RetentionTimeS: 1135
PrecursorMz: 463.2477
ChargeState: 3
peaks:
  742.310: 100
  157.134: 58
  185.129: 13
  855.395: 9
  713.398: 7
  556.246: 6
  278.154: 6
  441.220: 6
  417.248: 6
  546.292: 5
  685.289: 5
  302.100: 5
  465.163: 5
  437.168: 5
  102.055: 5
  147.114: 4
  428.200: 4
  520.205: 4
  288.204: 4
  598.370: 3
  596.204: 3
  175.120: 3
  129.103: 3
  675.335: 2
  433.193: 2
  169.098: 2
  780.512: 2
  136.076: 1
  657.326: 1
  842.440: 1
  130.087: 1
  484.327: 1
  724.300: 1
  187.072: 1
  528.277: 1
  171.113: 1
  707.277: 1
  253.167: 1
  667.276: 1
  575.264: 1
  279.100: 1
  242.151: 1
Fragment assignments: 102.055 imm(E), 175.120 y1, 253.167 b2-NH3, 288.204 y2, 417.248 y3, 484.327 b4, 528.277 y4-H2O, 546.292 y4, 598.370 b6, 657.326 y5-H2O, 675.335 y5, 713.398 b7, 842.440 b8
Matches:
1. LRLTGGDEEELR (good)
Theoretical neutral mass: 1386.7103 Da
Mass error: +7.9 ppm
Intensity explained: 14%
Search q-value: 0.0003
Protein: Pyruvate, phosphate dikinase (SAMN02745219_00017, A0A1M6A5N3)
Protein positions: 638-649

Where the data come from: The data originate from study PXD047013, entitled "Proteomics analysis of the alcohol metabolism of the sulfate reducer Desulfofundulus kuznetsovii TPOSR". Species of origin: Desulfofundulus sp. TPOSR. The sample: strain: TPOSR (DSM 110707); genome: GCF_011393055.1; material: cells; treatment: lactate (20 mM) as electron donor; time: mid-exponential phase. Proteolysis: trypsin. Precursors were fragmented using HCD; instrument: Orbitrap Exploris 480.